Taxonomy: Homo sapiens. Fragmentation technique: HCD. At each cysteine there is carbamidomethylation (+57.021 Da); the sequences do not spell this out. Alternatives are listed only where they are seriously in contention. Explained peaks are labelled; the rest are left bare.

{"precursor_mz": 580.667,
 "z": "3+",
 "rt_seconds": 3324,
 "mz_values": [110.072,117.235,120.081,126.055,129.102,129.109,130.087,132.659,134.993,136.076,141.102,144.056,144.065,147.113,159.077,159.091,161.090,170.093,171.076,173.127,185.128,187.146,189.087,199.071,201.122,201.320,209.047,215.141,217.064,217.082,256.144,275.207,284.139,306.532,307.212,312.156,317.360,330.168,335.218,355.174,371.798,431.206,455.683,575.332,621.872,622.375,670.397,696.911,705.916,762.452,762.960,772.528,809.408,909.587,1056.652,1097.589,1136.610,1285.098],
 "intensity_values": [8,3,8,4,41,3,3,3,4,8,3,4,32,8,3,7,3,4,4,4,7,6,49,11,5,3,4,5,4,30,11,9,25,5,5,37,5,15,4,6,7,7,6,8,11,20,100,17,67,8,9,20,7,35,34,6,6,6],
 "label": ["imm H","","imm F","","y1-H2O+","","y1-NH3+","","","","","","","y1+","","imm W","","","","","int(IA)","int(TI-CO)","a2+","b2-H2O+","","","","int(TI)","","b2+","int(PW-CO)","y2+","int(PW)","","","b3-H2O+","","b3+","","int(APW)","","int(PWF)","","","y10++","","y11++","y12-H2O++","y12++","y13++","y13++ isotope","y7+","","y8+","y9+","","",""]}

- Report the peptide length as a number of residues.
  The peptide is 15 residues long.

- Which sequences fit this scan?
  * DTIAPWFHGILTLKK (0.99)

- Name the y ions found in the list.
  y1, y2, y7, y8, y9, y10, y11, y12 and y13.

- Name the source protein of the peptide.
  SH2 domain-containing protein 4A (SH2D4A, Q9H788), residues 342 to 356.

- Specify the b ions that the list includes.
  b2 and b3.